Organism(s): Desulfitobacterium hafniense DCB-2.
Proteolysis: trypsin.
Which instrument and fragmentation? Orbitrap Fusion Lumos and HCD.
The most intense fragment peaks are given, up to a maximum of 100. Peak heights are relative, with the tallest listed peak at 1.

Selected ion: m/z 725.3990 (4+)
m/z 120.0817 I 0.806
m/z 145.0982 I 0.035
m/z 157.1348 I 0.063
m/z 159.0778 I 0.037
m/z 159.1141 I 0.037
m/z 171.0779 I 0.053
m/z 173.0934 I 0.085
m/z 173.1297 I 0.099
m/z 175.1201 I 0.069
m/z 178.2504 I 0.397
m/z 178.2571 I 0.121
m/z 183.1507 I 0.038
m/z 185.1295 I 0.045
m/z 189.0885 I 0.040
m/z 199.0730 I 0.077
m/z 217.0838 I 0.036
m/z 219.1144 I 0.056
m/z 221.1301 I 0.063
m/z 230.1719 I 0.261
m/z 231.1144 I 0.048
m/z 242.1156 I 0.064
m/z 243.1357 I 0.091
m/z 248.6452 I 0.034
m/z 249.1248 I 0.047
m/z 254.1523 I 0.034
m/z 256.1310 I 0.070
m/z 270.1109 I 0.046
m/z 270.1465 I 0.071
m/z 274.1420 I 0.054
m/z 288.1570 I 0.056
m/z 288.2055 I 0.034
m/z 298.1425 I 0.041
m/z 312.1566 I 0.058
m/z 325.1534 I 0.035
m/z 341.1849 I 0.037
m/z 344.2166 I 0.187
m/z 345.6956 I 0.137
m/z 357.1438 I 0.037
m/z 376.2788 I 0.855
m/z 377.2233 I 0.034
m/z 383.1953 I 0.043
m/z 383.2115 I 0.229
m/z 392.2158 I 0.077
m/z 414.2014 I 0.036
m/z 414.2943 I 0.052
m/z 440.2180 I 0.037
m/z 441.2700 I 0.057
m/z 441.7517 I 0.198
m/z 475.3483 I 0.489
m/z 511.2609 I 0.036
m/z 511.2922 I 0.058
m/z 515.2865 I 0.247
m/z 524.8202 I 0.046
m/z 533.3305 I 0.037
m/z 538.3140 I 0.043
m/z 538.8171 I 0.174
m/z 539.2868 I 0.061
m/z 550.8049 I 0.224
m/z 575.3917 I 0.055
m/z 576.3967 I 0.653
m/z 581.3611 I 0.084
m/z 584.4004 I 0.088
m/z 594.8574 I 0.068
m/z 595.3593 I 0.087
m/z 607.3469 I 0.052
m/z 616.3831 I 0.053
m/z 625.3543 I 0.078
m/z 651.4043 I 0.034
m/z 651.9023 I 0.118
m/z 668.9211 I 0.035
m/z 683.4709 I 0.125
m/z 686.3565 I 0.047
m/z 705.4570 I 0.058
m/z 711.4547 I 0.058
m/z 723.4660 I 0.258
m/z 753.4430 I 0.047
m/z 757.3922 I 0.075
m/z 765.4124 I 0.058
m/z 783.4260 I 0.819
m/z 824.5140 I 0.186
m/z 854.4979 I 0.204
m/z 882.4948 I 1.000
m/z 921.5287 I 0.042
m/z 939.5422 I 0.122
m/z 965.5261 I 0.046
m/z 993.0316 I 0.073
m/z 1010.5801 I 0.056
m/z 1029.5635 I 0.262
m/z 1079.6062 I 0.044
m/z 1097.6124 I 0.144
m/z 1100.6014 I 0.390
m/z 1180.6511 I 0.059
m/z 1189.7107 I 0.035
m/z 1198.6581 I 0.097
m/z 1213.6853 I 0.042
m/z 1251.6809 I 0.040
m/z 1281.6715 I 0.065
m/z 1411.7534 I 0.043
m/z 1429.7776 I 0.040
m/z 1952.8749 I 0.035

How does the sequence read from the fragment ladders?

Charge 4+ and m/z 725.3990 put the neutral mass of the precursor at 2897.567 Da.

y ladder (C-terminus first), start = water + proton (19.018):
y1 376.2788: +357.2610 = K(+229.16)
y2 475.3483: +99.0695 = V
y3 576.3967: +101.0484 = T
y4 723.4660: +147.0693 = F
y5 824.5140: +101.0480 = T
y6 939.5422: +115.0282 = D
y7 1010.5801: +71.0379 = A
y8 1097.6124: +87.0323 = S
y9 1198.6581: +101.0457 = T
What is left from the last y ion to MH+: 1699.92 = residues left unassigned

Beginning at a proton (1.007), read the b ions from the N-terminus:
b1 344.2166: +343.2093 = N with the terminal +229.16
b2 441.2700: +97.0534 = P
b4 625.3543: +184.0843 = a gap, perhaps P + S
b6 783.4260: +158.0717 = a gap, perhaps A + S, or G + T
b7 882.4948: +99.0688 = V
b8 1029.5635: +147.0687 = F
b9 1100.6014: +71.0379 = A
b10 1213.6853: +113.0839 = L/I

The complement of y 1198.6581 lies 487.24 from b 1213.6853: residues left unassigned

These steps get as far as [+229.1629]-NP[184.0843][158.0717]VFAL[487.24]TSADTFTVK[+229.1629], leaving the gaps open. Leu and Ile weigh the same, so both are written L.

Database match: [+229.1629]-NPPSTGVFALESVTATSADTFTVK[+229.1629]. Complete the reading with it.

The gap of 184.0843 is PS, calculated 184.085.
The gap of 158.0717 is TG, calculated 158.069.
The gap of 487.24 is ESVTA, calculated 487.228.
Total: 2897.543 Da calculated, 2897.567 Da from the precursor.

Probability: 99%
Assignments:
- Imm-F, 120.08
- int. TA-28, 145.10
- int. AL-28, 157.13
- int. TG, 159.08
- int. ST-18, 171.08
- int. TA, 173.09
- int. AL, 185.13
- int. ST, 189.09
- int. ES-18, 199.07
- int. ES, 217.08
- int. FA, 219.11
- int. TF-28, 221.13
- tag ion, 230.17
- int. TF-18, 231.11
- int. LE, 243.14
- int. TF, 249.12
- int. TAT-18, 256.13
- int. SVT-18, 270.15
- int. TAT, 274.14
- int. SVT, 288.16
- b1, 344.22
- y1, 376.28
- int. PPST, 383.20
- int. PPSTG, 440.22
- b2, 441.27
- y2, 475.35
- int. PPSTGV, 539.29
- y3, 576.40
- b4-18, 607.35
- b4, 625.35
- y4-18, 705.46
- y4, 723.47
- b6-18, 765.41
- b6, 783.43
- y5, 824.51
- a7, 854.50
- b7, 882.49
- y6-18, 921.53
- y6, 939.54
- y7, 1010.58
- b8, 1029.56
- y8-18, 1079.61
- y8, 1097.61
- b9, 1100.60
- y9-18, 1180.65
- y9, 1198.66
- b10, 1213.69
- y10-18, 1251.68
- b12-18, 1411.75